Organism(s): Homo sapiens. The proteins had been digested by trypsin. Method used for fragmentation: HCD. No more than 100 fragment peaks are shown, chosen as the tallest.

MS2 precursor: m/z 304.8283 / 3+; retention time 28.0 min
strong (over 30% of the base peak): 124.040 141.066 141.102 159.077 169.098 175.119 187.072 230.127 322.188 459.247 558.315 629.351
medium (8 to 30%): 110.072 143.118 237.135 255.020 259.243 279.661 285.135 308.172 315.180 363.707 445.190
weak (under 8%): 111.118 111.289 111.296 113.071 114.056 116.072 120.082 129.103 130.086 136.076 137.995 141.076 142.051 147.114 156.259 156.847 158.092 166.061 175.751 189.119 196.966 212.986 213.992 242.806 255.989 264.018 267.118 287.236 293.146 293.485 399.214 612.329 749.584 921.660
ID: GEPAVHFR (confidence 0.99)
Modifications: none
Molecular formula: C41H61N13O11
Calculated monoisotopic mass: 911.4613 Da
Mass error: +1.9 ppm
Share of listed intensity explained: 70%
From protein: Tyrosine-protein kinase receptor TYRO3 (TYRO3, Q06418)
Location: 471-478
Observed mass: 911.463 Da
Order taken from the database: G1-E2
Labelled peaks: 110.07 immonium H, 120.08 immonium F, 141.10 int PA-CO, 158.09 y1-NH3, 159.08 a2, 169.10 int PA, 175.12 y1, 187.07 b2, 230.13 y3²⁺, 237.14 int VH, 242.81 y6³⁺, 279.66 y4²⁺, 285.14 int HF, 308.17 int AVH, 315.18 y5²⁺, 322.19 y2, 363.71 y6²⁺, 459.25 y3, 558.32 y4, 612.33 y5-NH3, 629.35 y5